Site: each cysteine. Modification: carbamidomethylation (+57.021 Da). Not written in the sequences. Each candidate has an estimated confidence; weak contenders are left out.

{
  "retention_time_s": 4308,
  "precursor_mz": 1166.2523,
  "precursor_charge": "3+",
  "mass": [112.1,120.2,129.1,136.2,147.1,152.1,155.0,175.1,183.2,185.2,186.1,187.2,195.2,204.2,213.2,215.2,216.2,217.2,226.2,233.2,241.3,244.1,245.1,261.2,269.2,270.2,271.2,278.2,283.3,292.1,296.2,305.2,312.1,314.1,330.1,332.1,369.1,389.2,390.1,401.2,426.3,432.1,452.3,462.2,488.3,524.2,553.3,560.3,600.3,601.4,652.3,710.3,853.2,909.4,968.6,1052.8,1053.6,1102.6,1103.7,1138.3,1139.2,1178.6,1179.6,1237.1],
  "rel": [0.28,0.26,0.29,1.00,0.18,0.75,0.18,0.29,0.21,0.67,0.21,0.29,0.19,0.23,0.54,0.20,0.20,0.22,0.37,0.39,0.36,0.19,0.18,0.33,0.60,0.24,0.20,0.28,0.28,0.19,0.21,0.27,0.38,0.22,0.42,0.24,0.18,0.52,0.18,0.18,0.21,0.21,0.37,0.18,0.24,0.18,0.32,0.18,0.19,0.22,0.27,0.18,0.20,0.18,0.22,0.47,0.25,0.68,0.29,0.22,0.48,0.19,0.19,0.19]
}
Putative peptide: IVVGPQPFSVGEEYPW[Trp->Kynurenin]LAERDEDGAVVTFTGK, probability 0.30
Precursor neutral mass: 3495.735 Da
Fragment annotation: 147.1 y1; 204.2 y2; 305.2 y3; 452.3 y4; 553.3 y5; 652.3 y6; 1237.1 y22++; 968.6 y26+++; 213.2 b2; 312.1 b3; 369.1 b4; 129.1 y1-H2O; 195.2 b2-H2O; 1178.6 b21-H2O++; 185.2 a2; 120.2 imm. F; 136.2 imm. Y

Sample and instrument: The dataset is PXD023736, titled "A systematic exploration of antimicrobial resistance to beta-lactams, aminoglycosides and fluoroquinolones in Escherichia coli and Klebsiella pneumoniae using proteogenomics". In terms of species, the sample is from Escherichia coli. Overnight Mueller-Hinton II broth cultures pelleted; lysis in deoxycholate buffer with heat and sonication, reduction, alkylation, acetone precipitation, trypsin digestion; nano-LC C18 90-min gradient, Orbitrap Fusion Lumos DDA, HCD with ion trap MS/MS. Experimental condition: material: cell pellet; medium: Mueller-Hinton II broth; time: overnight culture. Cleaved with trypsin. Fragmentation by HCD; spectra measured on Orbitrap Fusion Lumos. Fragment masses are of low resolution, good to about 0.5 m/z.